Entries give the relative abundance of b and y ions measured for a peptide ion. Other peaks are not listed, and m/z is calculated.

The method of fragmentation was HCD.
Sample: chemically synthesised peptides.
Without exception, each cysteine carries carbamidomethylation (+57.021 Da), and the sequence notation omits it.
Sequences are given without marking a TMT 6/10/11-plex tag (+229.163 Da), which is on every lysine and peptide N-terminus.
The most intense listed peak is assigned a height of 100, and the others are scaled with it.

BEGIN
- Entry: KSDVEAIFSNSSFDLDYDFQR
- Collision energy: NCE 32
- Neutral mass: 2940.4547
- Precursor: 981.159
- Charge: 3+
peak_mz      Abund        ion
--------------------------------------
175.119      11           y(1)
294.218      1            b(1)^2
303.178      3            y(2)
337.734      1            b(2)^2
395.247      45           b(3)^2
444.781      8            b(4)^2
450.246      30           y(3)
509.303      73           b(5)^2
544.821      100          b(6)^2
565.273      4            y(4)
601.363      46           b(7)^2
674.897      15           b(8)^2
718.414      7            b(9)^2
728.336      29           y(5)
775.435      5            b(10)^2
789.487      12           b(3)
818.951      2            b(11)^2
843.363      10           y(6)
862.467      2            b(12)^2
888.555      3            b(4)
956.447      20           y(7)
993.515      2            b(14)^2
1017.598     16           b(5)
1071.474     11           y(8)
1088.635     21           b(6)
1201.719     11           b(7)
1218.543     9            y(9)
1305.575     9            y(10)
1348.788     4            b(8)
1392.607     9            y(11)
1506.650     5            y(12)
1593.682     9            y(13)
1740.750     6            y(14)
END

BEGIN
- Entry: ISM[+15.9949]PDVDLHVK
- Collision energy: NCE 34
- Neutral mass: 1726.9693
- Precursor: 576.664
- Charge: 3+
peak_mz      Abund        ion
--------------------------------------
306.705      41           y(3)^2
343.254      6            b(1)
363.247      23           y(4)^2
376.276      50           y(1)
420.761      5            y(5)^2
430.286      5            b(2)
470.295      13           y(6)^2
475.344      57           y(2)
576.335      91           y(8)^2
577.322      100          b(3)
612.403      23           y(3)
627.323      6            b(9)^2
676.858      2            b(10)^2
693.368      1            y(10)^2
789.401      9            b(5)
840.514      6            y(5)
888.470      1            b(6)
1003.497     12           b(7)
1116.581     6            b(8)
1151.662     1            y(8)
END

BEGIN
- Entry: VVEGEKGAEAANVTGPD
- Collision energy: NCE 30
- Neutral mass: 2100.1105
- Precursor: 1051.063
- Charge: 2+
peak_mz      Abund        ion
--------------------------------------
231.098      26           y(2)
288.119      9            y(3)
329.239      14           b(1)
389.167      11           y(4)
428.307      10           b(2)
557.350      11           b(3)
602.278      2            y(6)
614.371      3            b(4)
614.869      3            b(8)^2
679.390      19           b(9)^2
714.909      15           b(10)^2
743.414      7            b(5)
750.427      22           b(11)^2
807.449      100          b(12)^2
856.983      95           b(13)^2
907.507      75           b(14)^2
936.017      53           b(15)^2
984.544      5            b(16)^2
1100.672     3            b(6)
1157.693     3            b(7)
1228.730     2            b(8)
1357.773     8            b(9)
1428.810     6            b(10)
1499.847     6            b(11)
1544.775     3            y(14)
1613.890     5            b(12)
1712.958     5            b(13)
END

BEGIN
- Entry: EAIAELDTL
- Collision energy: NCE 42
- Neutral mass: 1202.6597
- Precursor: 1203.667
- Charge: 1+
peak_mz      Abund        ion
--------------------------------------
359.213      98           b(1)
430.250      100          b(2)
543.334      41           b(3)
614.371      22           b(4)
743.414      9            b(5)
971.525      2            b(7)
END

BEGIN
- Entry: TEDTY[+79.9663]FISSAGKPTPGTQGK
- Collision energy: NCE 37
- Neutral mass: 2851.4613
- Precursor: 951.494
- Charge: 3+
peak_mz      Abund        ion
--------------------------------------
331.218      22           b(1)
376.276      31           y(1)
408.742      17           y(6)^2
433.297      35           y(2)
460.260      30           b(2)
561.356      16           y(3)
575.287      71           b(3)
662.403      10           y(4)
676.335      12           b(4)
686.422      15           y(9)^2
714.932      9            y(10)^2
719.425      12           y(5)
750.451      13           y(11)^2
793.967      10           y(12)^2
816.478      100          y(6)
837.483      27           y(13)^2
894.025      5            y(14)^2
917.525      8            y(7)
919.953      65           b(12)^2
967.559      8            y(15)^2
1014.578     97           y(8)
1019.003     7            b(14)^2
1066.433     18           b(6)
1139.598     9            y(17)^2
1179.517     11           b(7)
END

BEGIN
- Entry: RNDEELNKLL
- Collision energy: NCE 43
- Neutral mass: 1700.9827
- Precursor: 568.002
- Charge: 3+
peak_mz      Abund        ion
--------------------------------------
132.102      5            y(1)
193.639      6            b(1)^2
245.186      5            y(2)
250.661      7            b(2)^2
308.174      100          b(3)^2
372.696      19           b(4)^2
386.271      8            b(1)
437.217      34           b(5)^2
493.759      8            b(6)^2
500.314      3            b(2)
544.332      2            y(7)^2
550.780      20           b(7)^2
602.444      10           y(3)
615.341      12           b(3)
729.409      3            b(8)^2
744.384      4            b(4)
829.571      4            y(5)
873.426      9            b(5)
986.510      2            b(6)
1087.656     2            y(7)
1100.553     7            b(7)
END

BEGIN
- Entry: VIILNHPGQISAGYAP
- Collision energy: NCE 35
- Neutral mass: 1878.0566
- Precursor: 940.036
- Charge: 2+
peak_mz      Abund        ion
--------------------------------------
116.071      17           y(1)
187.108      4            y(2)
329.239      34           b(1)
442.323      36           b(2)
537.337      18           b(8)^2
555.407      37           b(3)
601.366      100          b(9)^2
657.908      27           b(10)^2
668.491      41           b(4)
701.424      20           b(11)^2
736.943      17           b(12)^2
765.454      76           b(13)^2
782.534      90           b(5)
846.985      19           b(14)^2
882.504      13           b(15)^2
919.593      76           b(6)
1073.667     6            b(8)
END

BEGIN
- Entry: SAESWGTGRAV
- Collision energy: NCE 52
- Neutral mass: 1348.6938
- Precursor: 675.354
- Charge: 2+
peak_mz      Abund        ion
--------------------------------------
118.086      14           y(1)
189.123      18           y(2)
252.150      3            y(5)^2
317.202      75           b(1)
345.224      7            y(3)
388.239      53           b(2)
402.246      14           y(4)
503.294      5            y(5)
517.282      100          b(3)
560.315      11           y(6)
604.314      69           b(4)
746.394      5            y(7)
790.393      8            b(5)
833.426      7            y(8)
847.415      9            b(6)
948.462      2            b(7)
962.469      1            y(9)
1033.506     1            y(10)
END

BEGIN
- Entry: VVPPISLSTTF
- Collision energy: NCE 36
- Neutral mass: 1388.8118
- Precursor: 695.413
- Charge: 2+
peak_mz      Abund        ion
--------------------------------------
166.086      8            y(1)
267.134      11           y(2)
329.239      19           b(1)
428.307      100          b(2)
525.360      11           b(3)
622.413      1            b(4)
735.497      37           b(5)
822.529      50           b(6)
935.613      9            b(7)
1022.645     7            b(8)
END

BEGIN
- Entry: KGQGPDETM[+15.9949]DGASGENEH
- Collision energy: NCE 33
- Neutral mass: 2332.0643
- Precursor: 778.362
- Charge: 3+
peak_mz      Abund        ion
--------------------------------------
156.077      100          y(1)
285.119      15           y(2)
294.218      2            b(1)^2
386.758      8            b(3)^2
399.162      18           y(3)
415.268      8            b(4)^2
521.308      70           b(6)^2
528.205      2            y(4)
585.226      12           y(5)
585.830      20           b(7)^2
587.428      2            b(1)
636.353      22           b(8)^2
672.258      12           y(6)
709.871      12           b(9)^2
767.385      50           b(10)^2
772.508      5            b(3)
795.895      12           b(11)^2
800.317      27           y(8)
829.530      5            b(4)
831.414      27           b(12)^2
874.930      15           b(13)^2
903.441      5            b(14)^2
915.344      5            y(9)
967.962      18           b(15)^2
1024.983     18           b(16)^2
1041.609     5            b(6)
1089.505     35           b(17)^2
1170.652     2            b(7)
1292.470     5            y(12)
END

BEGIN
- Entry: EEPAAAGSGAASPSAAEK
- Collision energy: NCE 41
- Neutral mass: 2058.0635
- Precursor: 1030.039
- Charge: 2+
peak_mz      Abund        ion
--------------------------------------
359.213      70           b(1)
376.276      66           y(1)
488.255      100          b(2)
505.318      30           y(2)
576.355      33           y(3)
585.308      22           b(3)
647.393      17           y(4)
656.345      43           b(4)
727.382      45           b(5)
734.425      9            y(5)
798.419      27           b(6)
831.477      95           y(6)
855.441      11           b(7)
918.509      24           y(7)
942.473      6            b(8)
989.547      11           y(8)
999.494      14           b(9)
1060.584     5            y(9)
1070.532     18           b(10)
1117.605     6            y(10)
1141.569     13           b(11)
1204.637     5            y(11)
1261.659     7            y(12)
END